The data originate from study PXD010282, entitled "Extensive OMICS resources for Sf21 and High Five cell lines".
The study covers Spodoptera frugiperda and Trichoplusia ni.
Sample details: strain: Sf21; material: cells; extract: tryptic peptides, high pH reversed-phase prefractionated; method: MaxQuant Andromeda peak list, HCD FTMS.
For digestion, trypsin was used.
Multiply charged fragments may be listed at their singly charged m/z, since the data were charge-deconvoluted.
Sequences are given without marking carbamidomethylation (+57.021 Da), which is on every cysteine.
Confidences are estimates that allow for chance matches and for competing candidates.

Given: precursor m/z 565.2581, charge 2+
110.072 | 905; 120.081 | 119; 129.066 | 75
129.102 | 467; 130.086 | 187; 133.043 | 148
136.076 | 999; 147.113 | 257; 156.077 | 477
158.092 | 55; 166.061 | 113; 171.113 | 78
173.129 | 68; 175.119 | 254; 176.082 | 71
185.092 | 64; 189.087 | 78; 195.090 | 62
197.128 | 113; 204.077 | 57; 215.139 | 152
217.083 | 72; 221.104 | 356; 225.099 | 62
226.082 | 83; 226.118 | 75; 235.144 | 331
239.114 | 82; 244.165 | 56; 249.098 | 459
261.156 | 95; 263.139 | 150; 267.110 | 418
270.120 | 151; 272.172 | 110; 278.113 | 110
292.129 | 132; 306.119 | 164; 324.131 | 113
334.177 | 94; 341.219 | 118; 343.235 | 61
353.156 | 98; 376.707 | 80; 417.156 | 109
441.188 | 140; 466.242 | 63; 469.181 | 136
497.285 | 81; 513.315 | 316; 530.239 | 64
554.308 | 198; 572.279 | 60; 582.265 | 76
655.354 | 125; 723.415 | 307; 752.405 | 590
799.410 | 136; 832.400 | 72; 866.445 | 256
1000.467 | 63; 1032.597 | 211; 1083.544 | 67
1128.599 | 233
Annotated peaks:
110.072	Imm-H
136.076	Imm-Y
156.077	y1+
239.114	a2+
249.098	b2-H2O+
267.110	b2+
270.120	y2+
306.119	b3-H2O+
324.131	b3+
334.177	internal-GYL
353.156	y3-CH4SO+
417.156	y3+
466.242	y4-CH4SO+
469.181	b4-H2O+
530.239	y4+
582.265	b5-H2O+
799.410	y7-CH4SO+
1000.467	y8+
Best candidate: EHGYLIM[Oxidation]NH, probability 0.99
Formula: C49H72N14O15S; Calculated monoisotopic mass: 1128.5022 Da; Observed mass: 1128.502 Da